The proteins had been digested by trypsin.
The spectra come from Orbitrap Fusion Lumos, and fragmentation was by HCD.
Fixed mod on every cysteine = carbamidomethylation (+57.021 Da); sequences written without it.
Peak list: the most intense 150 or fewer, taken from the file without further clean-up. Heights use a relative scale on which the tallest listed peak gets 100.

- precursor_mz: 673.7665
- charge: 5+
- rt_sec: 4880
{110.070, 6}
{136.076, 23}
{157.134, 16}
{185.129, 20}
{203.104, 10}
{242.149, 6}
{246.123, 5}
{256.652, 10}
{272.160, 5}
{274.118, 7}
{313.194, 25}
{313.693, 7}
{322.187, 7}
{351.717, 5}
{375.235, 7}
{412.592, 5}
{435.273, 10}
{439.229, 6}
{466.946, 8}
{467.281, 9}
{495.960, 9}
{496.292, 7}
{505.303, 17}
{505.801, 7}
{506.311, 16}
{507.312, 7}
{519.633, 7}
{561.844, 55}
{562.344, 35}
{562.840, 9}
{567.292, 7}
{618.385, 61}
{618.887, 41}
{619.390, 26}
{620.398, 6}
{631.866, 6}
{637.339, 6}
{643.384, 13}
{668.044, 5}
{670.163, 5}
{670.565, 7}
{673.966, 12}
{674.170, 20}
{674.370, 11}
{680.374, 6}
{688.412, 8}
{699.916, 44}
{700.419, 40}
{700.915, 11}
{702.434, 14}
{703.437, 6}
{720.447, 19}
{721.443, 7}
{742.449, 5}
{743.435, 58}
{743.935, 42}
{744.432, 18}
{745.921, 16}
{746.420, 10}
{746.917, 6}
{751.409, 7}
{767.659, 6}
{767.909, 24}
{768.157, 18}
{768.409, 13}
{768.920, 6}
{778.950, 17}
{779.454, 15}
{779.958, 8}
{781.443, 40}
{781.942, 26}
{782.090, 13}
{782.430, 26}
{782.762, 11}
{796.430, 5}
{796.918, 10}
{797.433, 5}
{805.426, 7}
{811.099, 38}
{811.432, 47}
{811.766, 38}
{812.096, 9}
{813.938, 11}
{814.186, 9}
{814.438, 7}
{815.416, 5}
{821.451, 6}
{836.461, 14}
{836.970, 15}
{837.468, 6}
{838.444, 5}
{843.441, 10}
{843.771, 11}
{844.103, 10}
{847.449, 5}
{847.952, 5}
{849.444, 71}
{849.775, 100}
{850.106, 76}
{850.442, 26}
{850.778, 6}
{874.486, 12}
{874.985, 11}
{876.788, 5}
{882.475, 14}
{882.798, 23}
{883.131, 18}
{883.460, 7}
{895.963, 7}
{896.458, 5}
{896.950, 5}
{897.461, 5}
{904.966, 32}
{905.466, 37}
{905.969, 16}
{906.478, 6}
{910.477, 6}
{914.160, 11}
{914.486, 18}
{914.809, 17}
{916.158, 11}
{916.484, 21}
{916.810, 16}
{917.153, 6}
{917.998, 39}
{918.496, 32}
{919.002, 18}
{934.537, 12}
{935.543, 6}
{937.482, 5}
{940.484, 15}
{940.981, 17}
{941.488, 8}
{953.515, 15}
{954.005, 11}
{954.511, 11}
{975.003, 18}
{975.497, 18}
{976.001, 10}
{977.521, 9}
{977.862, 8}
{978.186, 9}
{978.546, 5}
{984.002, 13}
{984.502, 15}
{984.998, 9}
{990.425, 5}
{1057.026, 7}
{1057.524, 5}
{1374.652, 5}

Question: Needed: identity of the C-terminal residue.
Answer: Arginine (R)

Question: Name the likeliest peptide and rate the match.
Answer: IAIHALTVDSGTRAEGTDASYILIRDIHSLR, probability 99%

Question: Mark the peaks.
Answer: imm H at 110.070; imm Y at 136.076; a(2) at 157.134; b(2) at 185.129; y(4)++ at 256.652; y(5)++ at 313.194; y(5)++ M+1 at 313.693; int. AIH at 322.187; b(7)-H2O++ at 351.717; y(3) at 375.235; y(10)+++ at 412.592; b(4) at 435.273; y(11)+++ at 466.946; y(11)+++ M+1 at 467.281; y(12)+++ at 495.960; y(12)+++ M+1 at 496.292; y(8)++ at 505.303; y(8)++ M+1 at 505.801; y(13)+++ at 519.633; y(9)++ at 561.844; y(9)++ M+1 at 562.344; y(9)++ M+2 at 562.840; y(10)++ at 618.385; y(10)++ M+1 at 618.887; y(10)++ M+2 at 619.390; p-H2O^5 at 670.163; y(11)++ at 699.916; y(11)++ M+1 at 700.419; y(11)++ M+2 at 700.915; b(7)-H2O at 702.434; b(7)-H2O M+1 at 703.437; b(7) at 720.447; y(12)++ at 743.435; y(12)++ M+1 at 743.935; y(12)++ M+2 at 744.432; y(13)++ at 778.950; y(13)++ M+1 at 779.454; y(13)++ M+2 at 779.958; y(21)+++ at 782.090; y(21)+++ M+1 at 782.430; y(21)+++ M+2 at 782.762; b(16)++ at 796.918; y(22)+++ at 811.099; y(22)+++ M+1 at 811.432; y(22)+++ M+2 at 811.766; y(22)+++ M+3 at 812.096; y(14)++ at 836.461; y(14)++ M+1 at 836.970; y(14)++ M+2 at 837.468; b(17)-H2O++ at 838.444; b(17)++ at 847.449; b(17)++ M+1 at 847.952; y(23)+++ at 849.444; y(23)+++ M+1 at 849.775; y(23)+++ M+2 at 850.106; y(23)+++ M+3 at 850.442; y(24)+++ at 882.475; b(18)-H2O++ at 895.963; b(18)-H2O++ M+1 at 896.458; b(18)++ at 904.966; b(18)++ M+1 at 905.466; b(18)++ M+2 at 905.969; b(18)++ M+3 at 906.478; b(26)+++ at 914.160; y(25)+++ at 916.158; b(9) at 934.537; b(9) M+1 at 935.543; b(19)++ at 940.484; b(19)++ M+1 at 940.981; b(19)++ M+2 at 941.488; b(20)-H2O++ at 975.003; b(20)-H2O++ M+1 at 975.497; b(20)-H2O++ M+2 at 976.001; y(27)+++ at 977.521; y(27)+++ M+1 at 977.862; b(20)++ at 984.002; b(20)++ M+1 at 984.502; b(20)++ M+2 at 984.998; b(21)-NH3++ at 1057.026; b(21)-NH3++ M+1 at 1057.524
Further peaks fit a co-eluting peptide: LQWMGGGTFTGEALQYTR [z=3] - b(2) at 242.149; y(3) at 439.229; y(4) at 567.292; y(5) at 680.374; y(6) at 751.409; y(8) at 937.482